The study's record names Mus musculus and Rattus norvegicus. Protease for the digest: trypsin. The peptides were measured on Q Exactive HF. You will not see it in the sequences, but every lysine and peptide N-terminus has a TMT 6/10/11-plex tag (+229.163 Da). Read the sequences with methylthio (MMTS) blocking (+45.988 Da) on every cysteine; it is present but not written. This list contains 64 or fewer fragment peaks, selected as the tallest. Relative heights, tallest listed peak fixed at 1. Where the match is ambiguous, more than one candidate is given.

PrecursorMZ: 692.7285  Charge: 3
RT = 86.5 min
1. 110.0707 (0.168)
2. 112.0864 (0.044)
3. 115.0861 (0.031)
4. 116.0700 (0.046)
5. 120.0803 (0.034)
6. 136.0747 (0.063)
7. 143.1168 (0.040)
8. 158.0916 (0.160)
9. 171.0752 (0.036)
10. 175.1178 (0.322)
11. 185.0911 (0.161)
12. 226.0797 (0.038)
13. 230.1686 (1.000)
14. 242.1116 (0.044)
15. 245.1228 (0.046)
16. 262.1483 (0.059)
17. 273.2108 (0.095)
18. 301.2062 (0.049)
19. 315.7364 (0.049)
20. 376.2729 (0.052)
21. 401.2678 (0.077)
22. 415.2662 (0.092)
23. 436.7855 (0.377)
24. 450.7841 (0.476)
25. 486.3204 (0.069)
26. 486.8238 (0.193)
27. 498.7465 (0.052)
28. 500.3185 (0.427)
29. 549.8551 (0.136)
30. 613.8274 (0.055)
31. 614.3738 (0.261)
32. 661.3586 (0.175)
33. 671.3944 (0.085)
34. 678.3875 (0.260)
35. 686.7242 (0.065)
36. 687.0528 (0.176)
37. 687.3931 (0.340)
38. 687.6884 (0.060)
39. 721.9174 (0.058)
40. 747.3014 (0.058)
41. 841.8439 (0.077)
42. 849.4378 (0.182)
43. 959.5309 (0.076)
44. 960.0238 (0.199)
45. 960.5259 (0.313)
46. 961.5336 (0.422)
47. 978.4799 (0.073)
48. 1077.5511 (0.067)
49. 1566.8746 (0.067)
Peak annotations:
m/z 175.1178: y1 +R
m/z 262.1483: y2 +S
m/z 849.4378: y8
m/z 978.4799: y9 +E
m/z 1077.5511: y10 +V
m/z 301.2062: b1 +A
m/z 415.2662: b5(2+)
m/z 450.7841: b6(2+) +A
m/z 500.3185: b7(2+) +V
m/z 549.8551: b8(2+) +V
m/z 614.3738: b9(2+) +E
m/z 671.3944: b10(2+) +N
m/z 721.9174: b11(2+) +T
m/z 158.0916: y1-NH3
m/z 245.1228: y2-NH3
m/z 273.2108: a1
m/z 686.7242: precursor-H2O(3+)
m/z 687.0528: precursor-NH3(3+)
m/z 112.0864: imm(R-NH3)
m/z 230.1686: cleaved tag
m/z 687.3931: precursor-NH3(3+) isotope
Likeliest peptide: AKGGGAVVENTTTGLSR
Assignment confidence: very high
Other possibilities: none close
Modified residues: only the fixed ones
Calculated monoisotopic mass: 2075.1741 Da
Intensity explained: 56%
Bond coverage: 10 of 16
From protein: N-acetyltaurine hydrolase (Pter, Q63530)
Location: 89-105
Observed mass: 2075.164 Da